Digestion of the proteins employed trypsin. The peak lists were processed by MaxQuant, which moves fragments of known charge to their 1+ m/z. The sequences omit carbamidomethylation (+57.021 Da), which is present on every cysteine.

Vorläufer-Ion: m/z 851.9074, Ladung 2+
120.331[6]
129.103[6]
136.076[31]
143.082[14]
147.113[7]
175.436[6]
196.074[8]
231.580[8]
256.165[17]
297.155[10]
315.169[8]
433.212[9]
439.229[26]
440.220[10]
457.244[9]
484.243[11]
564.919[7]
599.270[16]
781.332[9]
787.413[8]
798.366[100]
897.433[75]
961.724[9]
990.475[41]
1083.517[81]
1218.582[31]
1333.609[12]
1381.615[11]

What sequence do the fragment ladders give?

The neutral mass of the precursor (m/z 851.9074, 2+) is 1701.800 Da.

The y series goes from the C-terminus, and its starting value is water plus a proton (19.018):
y1 147.113: +128.095 = K
y ion 484.243: +337.130 = a gap that this step does not resolve
y ion 599.270: +115.027 = D
y ion 798.366: +199.096 = possibly A + Q (order not shown)
y ion 897.433: +99.067 = V
y ion 1083.517: +186.084 = W
y ion 1333.609: +250.092 = possibly S + Y (order not shown)
Taking the last y ion from MH+ leaves 369.20 = a gap that this step does not resolve

b ladder, starting at 1.007 for a proton, read from the N-terminus:
b ion 143.082: +142.075 = tentatively A + A
b ion 256.165: +113.083 = L/I
b ion 457.244: +201.079 = possibly N + S (order not shown)

Across the two ladders, b 256.165 to the complement of y 1333.609: 114.04 = N
Across the two ladders, b 457.244 to the complement of y 1333.609: 87.04 = S
Across the two ladders, b 457.244 to the complement of y 1083.517: 163.05 = Y

Reading, N- to C-terminus: [142.075]LNSYWV[199.096]D[337.130]K (unresolved stretches are given as masses). L stands for leucine or isoleucine, which have the same mass.

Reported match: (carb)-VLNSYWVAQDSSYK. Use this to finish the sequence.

Gap 142.075 -> (carb)-V (142.074)
Gap 199.096 -> AQ (199.096)
Gap 337.130 -> SSY (337.127)
Total: 1701.800 Da calculated, 1701.800 Da from the precursor.

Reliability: fairly confident, 85%
Fragment matches: y1 +K 147.113 | y4 +SSY 484.243 | y5 +D 599.270 | y7 +AQ 798.366 | y8 +V 897.433 | y9 +W 1083.517 | y11 +SY 1333.609 | b1 +(carb)-V 143.082 | b2 +L 256.165 | b4 +NS 457.244 | y1-H2O 129.103 | y7-NH3 781.332 | b4-H2O 439.229 | b4-NH3 440.220 | internal-LNS-H2O 297.155 | internal-LNS 315.169 | Y immonium 136.076